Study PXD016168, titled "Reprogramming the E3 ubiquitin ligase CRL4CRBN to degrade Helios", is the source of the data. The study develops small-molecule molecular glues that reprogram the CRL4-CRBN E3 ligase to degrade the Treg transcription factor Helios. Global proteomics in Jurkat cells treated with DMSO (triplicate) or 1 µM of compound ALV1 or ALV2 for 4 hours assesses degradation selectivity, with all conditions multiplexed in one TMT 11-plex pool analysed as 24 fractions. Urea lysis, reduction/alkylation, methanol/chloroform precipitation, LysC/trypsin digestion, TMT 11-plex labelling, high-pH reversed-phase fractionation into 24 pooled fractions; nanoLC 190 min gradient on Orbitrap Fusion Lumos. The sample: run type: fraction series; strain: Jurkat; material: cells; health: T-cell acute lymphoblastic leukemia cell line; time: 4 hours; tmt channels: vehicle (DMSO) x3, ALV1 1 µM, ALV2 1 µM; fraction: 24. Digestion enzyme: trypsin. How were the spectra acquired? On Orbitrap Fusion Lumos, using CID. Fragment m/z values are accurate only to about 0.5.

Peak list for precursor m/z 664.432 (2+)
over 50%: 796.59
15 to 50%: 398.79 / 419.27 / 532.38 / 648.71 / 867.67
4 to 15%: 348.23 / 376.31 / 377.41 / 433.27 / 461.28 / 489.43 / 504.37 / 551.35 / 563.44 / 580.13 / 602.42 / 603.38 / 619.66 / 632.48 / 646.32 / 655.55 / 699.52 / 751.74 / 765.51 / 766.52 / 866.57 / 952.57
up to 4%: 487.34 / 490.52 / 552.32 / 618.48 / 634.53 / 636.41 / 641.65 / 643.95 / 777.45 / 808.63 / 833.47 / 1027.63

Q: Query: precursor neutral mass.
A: Neutral mass: 1326.849 Da; formula: (m/z − 1.00728) × 2.

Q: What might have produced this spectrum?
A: YLAIAPPIIK(+229.16) (99%)

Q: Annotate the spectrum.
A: {"b3": 348.23, "y1": 376.31, "y1 isotope": 377.41, "y5++": 398.79, "a4": 433.27, "b4": 461.28, "y2": 489.43, "a5": 504.37, "b5": 532.38, "y3": 602.42, "parent-H2O++": 655.55, "y4": 699.52, "y5": 796.59, "y6": 867.67, "b9": 952.57}

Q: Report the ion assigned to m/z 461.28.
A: mz=461.28; ion=b4; description=the first 4 residues (YLAI), charge 1+